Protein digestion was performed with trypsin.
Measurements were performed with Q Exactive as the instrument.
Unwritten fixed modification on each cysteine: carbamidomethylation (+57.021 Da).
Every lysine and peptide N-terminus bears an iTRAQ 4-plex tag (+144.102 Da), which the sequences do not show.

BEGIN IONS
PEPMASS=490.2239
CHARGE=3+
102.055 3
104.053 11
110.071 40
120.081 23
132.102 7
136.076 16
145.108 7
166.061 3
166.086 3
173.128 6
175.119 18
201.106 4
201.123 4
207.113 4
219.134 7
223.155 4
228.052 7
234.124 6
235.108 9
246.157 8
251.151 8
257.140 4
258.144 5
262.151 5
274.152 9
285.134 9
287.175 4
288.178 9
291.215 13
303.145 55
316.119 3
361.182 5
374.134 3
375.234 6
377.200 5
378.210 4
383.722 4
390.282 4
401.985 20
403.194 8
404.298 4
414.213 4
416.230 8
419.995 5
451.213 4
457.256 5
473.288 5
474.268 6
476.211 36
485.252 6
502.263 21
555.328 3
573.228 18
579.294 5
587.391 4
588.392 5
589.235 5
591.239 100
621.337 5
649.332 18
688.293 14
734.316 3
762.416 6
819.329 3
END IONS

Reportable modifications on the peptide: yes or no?
No, nothing to report.

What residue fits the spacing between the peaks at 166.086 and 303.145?
A difference of 137.059 is observed; it matches histidine (H), residue mass 137.059.

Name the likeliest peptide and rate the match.
ESDDPMAYIHF
ID confidence: firm

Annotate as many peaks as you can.
166.09: y1, 303.15: y2, 416.23: y3, 579.29: y4, 274.15: b1, 361.18: b2, 476.21: b3, 591.24: b4, 688.29: b5, 819.33: b6, 285.13: y2-H2O, 573.23: b4-H2O, 246.16: a1, 207.11: int AY-CO, 223.16: int IH-CO, 235.11: int AY, 251.15: int IH, 414.21: int YIH, 485.25: int AYIH, 102.06: immonium E, 104.05: immonium M, 110.07: immonium H, 120.08: immonium F, 136.08: immonium Y, 145.11: intact tag

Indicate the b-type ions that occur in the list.
b1, b2, b3, b4, b5 and b6.

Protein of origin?
Endoplasmin (Hsp90b1, P08113), residues 365 to 375.